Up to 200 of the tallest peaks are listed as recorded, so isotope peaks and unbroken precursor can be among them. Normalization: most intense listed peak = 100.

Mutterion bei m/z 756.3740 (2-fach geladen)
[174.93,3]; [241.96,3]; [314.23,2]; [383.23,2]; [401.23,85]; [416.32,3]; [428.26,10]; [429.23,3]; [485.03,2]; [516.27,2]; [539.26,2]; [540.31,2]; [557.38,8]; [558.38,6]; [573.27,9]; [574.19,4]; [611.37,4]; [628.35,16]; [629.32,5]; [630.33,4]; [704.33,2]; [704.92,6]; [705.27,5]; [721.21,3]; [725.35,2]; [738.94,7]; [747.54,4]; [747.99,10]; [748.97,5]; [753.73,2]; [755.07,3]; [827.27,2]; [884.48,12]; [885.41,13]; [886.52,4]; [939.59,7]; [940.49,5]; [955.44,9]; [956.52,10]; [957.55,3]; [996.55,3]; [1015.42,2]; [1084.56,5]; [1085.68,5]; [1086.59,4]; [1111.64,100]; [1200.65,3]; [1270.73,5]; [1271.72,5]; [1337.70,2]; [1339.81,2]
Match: LKADEAPTLGDPER (99%)
Precursor error: -19.4 ppm
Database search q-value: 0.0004
Protein: CO dehydrogenase/acetyl-CoA synthase delta subunit, TIM barrel (dsmv_0558, S7UU38)
Position in protein: 260-273
Precursor neutral mass: 1510.733 Da
Interpreted peaks:
383.23,y3-H2O
401.23,y3
428.26,b4
429.23,b4 13C
516.27,y4
539.26,b5-H2O
540.31,b5-NH3
557.38,b5
573.27,y5
574.19,y5 13C
611.37,b6-NH3
628.35,b6
629.32,b6 13C
725.35,b7
747.54,parent-H2O(2+)
884.48,y8
939.59,b9
940.49,b9 13C
955.44,y9
996.55,b10
1084.56,y10
1085.68,y10 13C
1111.64,b11
1270.73,y12
1337.70,b13

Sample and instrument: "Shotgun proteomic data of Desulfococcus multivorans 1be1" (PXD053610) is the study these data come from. Taxonomy: Desulfococcus multivorans DSM 2059. Proteogenomic study of how Desulfobacteraceae sulfate-reducing bacteria achieve nutritional versatility. Desulfococcus multivorans 1be1 was grown on many single substrates (17 conditions), and whole-cell soluble proteomes from three biological replicates per substrate were profiled by shotgun LC-MS/MS to find substrate-specific and constitutive proteins. The sample: strain: 1be1 (DSM 2059); material: cells; extract: whole-cell lysate, tryptic digest (soluble proteins, shotgun). Cleavage enzyme: trypsin. MS/MS acquired on Bruker Daltonics amaZon series. Fragment masses are of low resolution, good to about 0.5 m/z.